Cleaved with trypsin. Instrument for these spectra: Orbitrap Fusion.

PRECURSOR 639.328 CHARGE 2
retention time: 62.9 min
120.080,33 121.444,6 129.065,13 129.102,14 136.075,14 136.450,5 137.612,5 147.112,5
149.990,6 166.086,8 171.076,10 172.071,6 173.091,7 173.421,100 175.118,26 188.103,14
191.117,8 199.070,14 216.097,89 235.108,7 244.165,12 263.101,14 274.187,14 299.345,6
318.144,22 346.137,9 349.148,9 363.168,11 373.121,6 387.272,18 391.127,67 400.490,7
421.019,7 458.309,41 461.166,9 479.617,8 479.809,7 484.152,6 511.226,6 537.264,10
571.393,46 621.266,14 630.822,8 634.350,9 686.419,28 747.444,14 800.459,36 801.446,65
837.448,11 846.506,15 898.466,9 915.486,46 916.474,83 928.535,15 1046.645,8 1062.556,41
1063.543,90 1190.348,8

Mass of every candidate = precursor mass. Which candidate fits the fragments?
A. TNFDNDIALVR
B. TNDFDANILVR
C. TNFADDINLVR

A

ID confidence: 0.99
Marked peaks: 120.08 (F immonium); 175.12 (y1); 188.10 (a2); 199.07 (b2-NH3); 216.10 (b2); 235.11 (internal-FD-CO); 263.10 (internal-FD); 274.19 (y2); 346.14 (b3-NH3); 363.17 (b3); 387.27 (y3); 458.31 (y4); 461.17 (b4-NH3); 571.39 (y5); 630.82 (precursor-NH3²⁺); 686.42 (y6); 800.46 (y7); 898.47 (y8-NH3); 915.49 (y8); 1062.56 (y9)